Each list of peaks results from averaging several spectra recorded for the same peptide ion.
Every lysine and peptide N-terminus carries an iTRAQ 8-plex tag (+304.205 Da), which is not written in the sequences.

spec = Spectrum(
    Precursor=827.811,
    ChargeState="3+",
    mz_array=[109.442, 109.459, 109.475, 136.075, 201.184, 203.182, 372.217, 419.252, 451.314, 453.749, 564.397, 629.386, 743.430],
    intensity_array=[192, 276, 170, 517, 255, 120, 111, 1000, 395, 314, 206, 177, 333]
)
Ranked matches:
1. NPLNYAQVSVLADDILK (probable)
PTMs: only the fixed ones
Formula: C98[13C]14H185N27[15N]2O33
Calculated monoisotopic mass: 2480.4100 Da
Explained intensity: 65%
Bond coverage: 5 of 16
Protein: ATP synthase subunit gamma, mitochondrial (ATPC, Q96250)
Position in protein: 173-189
Species: Arabidopsis thaliana
What each peak is: Y immonium at 136.075, b1 at 419.252, y1 at 451.314, y2 at 564.397, b3 at 629.386, b4 at 743.430

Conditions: Sampled organism(s): Arabidopsis thaliana. For these spectra the fragmentation method was HCD.